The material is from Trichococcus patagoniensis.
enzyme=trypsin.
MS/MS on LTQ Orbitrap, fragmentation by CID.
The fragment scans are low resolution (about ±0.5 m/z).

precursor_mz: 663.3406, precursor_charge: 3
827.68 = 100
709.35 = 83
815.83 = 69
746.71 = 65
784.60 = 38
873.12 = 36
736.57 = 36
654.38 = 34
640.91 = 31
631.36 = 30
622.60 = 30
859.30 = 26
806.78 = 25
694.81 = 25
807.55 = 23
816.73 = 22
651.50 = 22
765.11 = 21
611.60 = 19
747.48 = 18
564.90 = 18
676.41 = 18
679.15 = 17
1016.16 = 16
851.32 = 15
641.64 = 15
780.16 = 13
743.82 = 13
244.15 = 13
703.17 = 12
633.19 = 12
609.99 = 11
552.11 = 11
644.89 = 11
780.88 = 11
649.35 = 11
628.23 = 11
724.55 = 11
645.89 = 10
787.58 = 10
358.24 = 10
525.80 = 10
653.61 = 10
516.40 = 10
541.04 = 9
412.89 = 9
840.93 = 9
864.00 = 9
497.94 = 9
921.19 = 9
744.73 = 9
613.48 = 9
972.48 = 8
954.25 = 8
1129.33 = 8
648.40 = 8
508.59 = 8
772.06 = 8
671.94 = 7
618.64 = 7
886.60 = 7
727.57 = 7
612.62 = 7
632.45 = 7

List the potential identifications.
1. DQLAIDKTMIDLDGTPNK - 99%

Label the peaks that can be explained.
244.15 [b2+ or y2-NH3+], 358.24 [y3+], 508.59 [b9++], 516.40 [y5+], 552.11 [y10++], 631.36 [y6+], 632.45 [y6+ 13C], 724.55 [y13++], 736.57 [b13++], 772.06 [y14-H2O++], 780.88 [y14++], 784.60 [b7+], 815.83 [b15++], 859.30 [y8+], 873.12 [y16++], 972.48 [y9+], 1129.33 [b10+]

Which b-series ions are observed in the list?
b7, b9, b10, b13 and b15.

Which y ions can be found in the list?
y3, y5, y6, y8, y9, y10, y13, y14 and y16.

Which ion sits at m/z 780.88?
The peak at m/z 780.88 is y14++: the last 14 residues (IDKTMIDLDGTPNK), charge 2+.